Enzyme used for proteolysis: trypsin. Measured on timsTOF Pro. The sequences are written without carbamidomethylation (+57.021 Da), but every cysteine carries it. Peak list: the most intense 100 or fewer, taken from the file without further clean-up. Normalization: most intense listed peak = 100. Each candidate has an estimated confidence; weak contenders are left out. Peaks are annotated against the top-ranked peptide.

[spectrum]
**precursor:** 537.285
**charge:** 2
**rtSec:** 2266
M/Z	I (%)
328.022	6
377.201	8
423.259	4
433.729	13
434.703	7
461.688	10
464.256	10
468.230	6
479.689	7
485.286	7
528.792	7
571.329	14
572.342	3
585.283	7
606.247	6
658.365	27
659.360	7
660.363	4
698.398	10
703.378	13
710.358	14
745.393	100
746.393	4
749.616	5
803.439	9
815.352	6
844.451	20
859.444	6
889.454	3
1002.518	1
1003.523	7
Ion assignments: y4+ (571.33), y5+ (658.37), y6+ (745.39), y7+ (844.45), y9+ (1002.52), y8-H2O++ (464.26), y6+ isotope (746.39)
Proposed peptide: AGTVSSPIWR, high
PTMs: none; Calculated mass: 1072.5665 Da; Matched intensity: 51%; Measured neutral mass: 1072.555 Da; Residues the ladder does not order: G2-T3, P7-R10